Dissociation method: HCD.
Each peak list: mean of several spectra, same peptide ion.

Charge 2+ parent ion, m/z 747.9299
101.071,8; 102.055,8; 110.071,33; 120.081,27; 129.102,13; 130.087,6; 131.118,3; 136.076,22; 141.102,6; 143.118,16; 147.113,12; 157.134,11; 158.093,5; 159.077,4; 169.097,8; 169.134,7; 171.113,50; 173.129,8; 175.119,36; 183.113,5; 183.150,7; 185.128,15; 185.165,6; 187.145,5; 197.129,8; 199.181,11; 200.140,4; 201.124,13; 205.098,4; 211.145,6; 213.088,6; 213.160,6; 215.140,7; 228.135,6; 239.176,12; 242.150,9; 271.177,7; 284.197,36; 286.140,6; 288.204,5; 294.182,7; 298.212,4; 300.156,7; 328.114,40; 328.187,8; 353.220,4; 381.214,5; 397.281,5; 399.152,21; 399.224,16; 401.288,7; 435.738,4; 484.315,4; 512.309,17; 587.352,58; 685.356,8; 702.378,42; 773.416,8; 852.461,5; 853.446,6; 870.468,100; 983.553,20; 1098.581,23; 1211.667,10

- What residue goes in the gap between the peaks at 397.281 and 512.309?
  Here the gap is 115.028, a match for aspartate (D) with its residue mass of 115.027.

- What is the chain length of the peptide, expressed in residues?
  The peptide is 14 residues long.

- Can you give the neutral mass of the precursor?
  The neutral mass is 1493.845 Da, from (m/z − 1.00728) × 2.

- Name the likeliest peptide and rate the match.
  VALLDIPAN(+0.98)GEIIR, almost certain

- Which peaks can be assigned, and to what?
  immonium E	102.055
int(PA-CO)	141.102
a2	143.118
int(AL-CO)	157.134
y1-NH3	158.093
int(PA)	169.097
b2	171.113
y1	175.119
int(IP-CO)	183.150
int(AL)	185.128
int(IP)	211.145
y2-NH3	271.177
b3	284.197
y2	288.204
int(ALL)	298.212
int(GEI)	300.156
b4	397.281
y3	401.288
y8++	435.738
a5	484.315
b5	512.309
y5	587.352
y6-NH3	685.356
y6	702.378
y7	773.416
y8-H2O	852.461
y8-NH3	853.446
y8	870.468
y9	983.553
y10	1098.581
y11	1211.667

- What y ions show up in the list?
  y1, y2, y3, y5, y6, y7, y8, y9, y10 and y11.

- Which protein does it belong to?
  Galactarate dehydratase (L-threo-forming) (garD, P39829), residues 55 to 68.

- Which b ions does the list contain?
  b2, b3, b4 and b5.

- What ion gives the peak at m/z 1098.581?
  The ion observed at m/z 1098.581 is y10. It represents the last 10 residues (DIPANGEIIR), charge 1+.